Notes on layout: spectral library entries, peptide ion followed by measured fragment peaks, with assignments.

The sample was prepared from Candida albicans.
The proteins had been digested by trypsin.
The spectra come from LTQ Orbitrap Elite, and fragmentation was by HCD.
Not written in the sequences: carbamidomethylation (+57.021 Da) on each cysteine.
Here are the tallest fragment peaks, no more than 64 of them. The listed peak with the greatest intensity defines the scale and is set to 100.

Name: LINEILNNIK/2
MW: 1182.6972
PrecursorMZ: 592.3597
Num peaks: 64
101.072 24
102.056 15 immonium E
110.072 19
120.082 61
129.067 6
129.103 63 y1-H2O
130.087 14 y1-NH3
136.077 40
147.114 30 y1
157.098 9
157.135 11
159.093 7
175.120 16
178.088 6
183.150 17
185.130 10
197.130 7
199.182 100 a2
201.125 13
211.145 7
212.104 8
215.140 10
216.100 12
223.109 82
226.120 7
227.177 27 b2
228.136 21
231.114 7
237.124 10
243.135 7
244.094 22
244.131 12
244.167 7
249.125 7
251.104 18
260.199 7 y2
261.157 11
272.125 10
285.158 9
341.149 13
341.219 6 b3
342.180 9 int LNN
357.179 17 int INE
374.241 12 y3
454.232 7
470.265 8 b4
471.261 10 y4-NH3
488.287 17 y4
516.319 8
563.333 9
594.314 9
601.371 27 y5
627.333 7
676.416 8
714.457 14 y6
726.455 6
728.375 13
791.448 13
841.461 7
843.499 9 y7
862.468 8
904.528 8
912.503 7
957.543 29 y8
ID confidence: almost certain, 99%

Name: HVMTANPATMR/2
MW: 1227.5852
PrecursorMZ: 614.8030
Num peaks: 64
101.072 3
110.072 90 immonium H
110.277 3
129.103 42
130.087 6
136.077 4
138.067 9
141.103 6 int PA-CO
145.098 3 int TA-CO
147.114 13
155.082 3 int TA-H2O
164.119 19
169.098 20 int PA
173.093 3 int TA
175.120 14 y1
183.114 3
186.125 13
192.115 5
201.125 5
209.141 100 a2
215.140 2
234.146 5
237.136 51 b2
242.189 2
256.131 9
258.145 3
262.141 3
268.167 26
297.156 4
315.168 6
347.231 9
350.167 17 b3-H2O
353.256 5
355.200 3
357.178 3
368.177 2 b3
369.218 3
373.210 4
376.185 3 b7++
381.252 8
400.258 10
446.301 5
447.224 4
468.288 3
558.272 7 y5-NH3
575.300 8 y5
576.279 3
597.291 2
598.275 2
616.819 2
617.377 4
689.346 6 y6
691.291 6
715.403 10
760.380 8 y7
804.379 6
843.498 4
861.427 18 y8
917.463 6
948.443 4
974.456 3 y9-H2O
992.471 70 y9
1046.503 6
1091.540 21 y10
ID confidence: almost certain, 99%

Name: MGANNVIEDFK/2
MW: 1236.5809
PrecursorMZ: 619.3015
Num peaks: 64
101.072 16
102.056 14 immonium E
104.054 100 immonium M
110.072 82
120.082 68 immonium F
129.067 13
129.103 67 y1-H2O
130.087 32 y1-NH3
136.077 82
144.082 20
147.114 64 y1
159.092 14
161.074 19 a2
173.130 59
175.120 35
186.088 11
186.124 11
187.145 10
189.070 79 b2
197.130 17
199.109 15
200.141 11
201.125 35
214.120 13
215.139 11
219.151 26
227.103 20
228.136 14
229.095 22
247.146 16
260.108 27 b3
277.120 62
278.119 13
294.183 88 y2
304.163 17
305.115 57
328.164 20 int NNV
358.165 18 int IED
376.153 37
391.240 15
409.212 32 y3
439.196 13
454.139 12
471.167 16 b5-NH3
489.226 47
520.244 16 y4-H2O
538.254 45 y4
553.232 10
650.308 11
651.339 76 y5
656.378 33
731.419 12
750.408 20 y6
763.387 13
765.338 55
766.328 18
864.429 29
880.468 18
935.445 13
978.493 18 y8
979.515 16
989.456 12
1089.527 14 y10-NH3
1106.556 21 y10
ID confidence: almost certain, 99%